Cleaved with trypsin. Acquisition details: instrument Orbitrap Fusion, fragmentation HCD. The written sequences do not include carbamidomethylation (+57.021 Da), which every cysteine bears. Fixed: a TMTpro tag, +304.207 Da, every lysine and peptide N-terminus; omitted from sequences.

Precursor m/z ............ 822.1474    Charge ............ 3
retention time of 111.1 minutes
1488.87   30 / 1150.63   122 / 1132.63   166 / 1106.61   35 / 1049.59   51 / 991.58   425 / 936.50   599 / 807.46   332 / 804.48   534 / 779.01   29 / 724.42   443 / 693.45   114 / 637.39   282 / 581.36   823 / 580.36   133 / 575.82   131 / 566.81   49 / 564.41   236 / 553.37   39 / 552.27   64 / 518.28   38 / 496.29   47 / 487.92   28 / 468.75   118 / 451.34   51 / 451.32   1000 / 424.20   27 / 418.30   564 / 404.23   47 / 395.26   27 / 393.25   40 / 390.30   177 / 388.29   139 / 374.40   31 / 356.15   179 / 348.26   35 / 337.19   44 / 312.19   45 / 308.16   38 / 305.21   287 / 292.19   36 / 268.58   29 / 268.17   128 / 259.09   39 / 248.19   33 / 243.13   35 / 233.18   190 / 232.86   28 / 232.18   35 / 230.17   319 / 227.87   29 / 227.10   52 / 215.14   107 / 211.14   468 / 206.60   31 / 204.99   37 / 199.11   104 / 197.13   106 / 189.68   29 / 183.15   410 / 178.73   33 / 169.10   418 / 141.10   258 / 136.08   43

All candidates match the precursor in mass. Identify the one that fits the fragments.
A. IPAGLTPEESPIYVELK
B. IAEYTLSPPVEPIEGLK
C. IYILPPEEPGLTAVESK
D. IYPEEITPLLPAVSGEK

Candidate D, IYPEEITPLLPAVSGEK.

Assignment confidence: 0.99
Fragment annotation: 136.08: imm(Y), 141.10: PA-CO internal, 169.10: PA internal, 183.15: PL-CO internal, 197.13: IT-H2O internal, 199.11: TP internal, 211.14: PL internal, 215.14: IT internal, 227.10: PE internal, 243.13: EI internal, 259.09: EE internal, 268.17: PAV internal, 305.21: intact tag, 312.19: ITP internal, 356.15: PEE internal, 390.30: a1, 418.30: b1, 451.32: y1, 496.29: y7²⁺, 553.37: a2, 580.36: y2, 581.36: b2, 637.39: y3, 724.42: y4, 807.46: b4, 936.50: b5, 991.58: y7, 1049.59: b6, 1132.63: b7-H2O, 1150.63: b7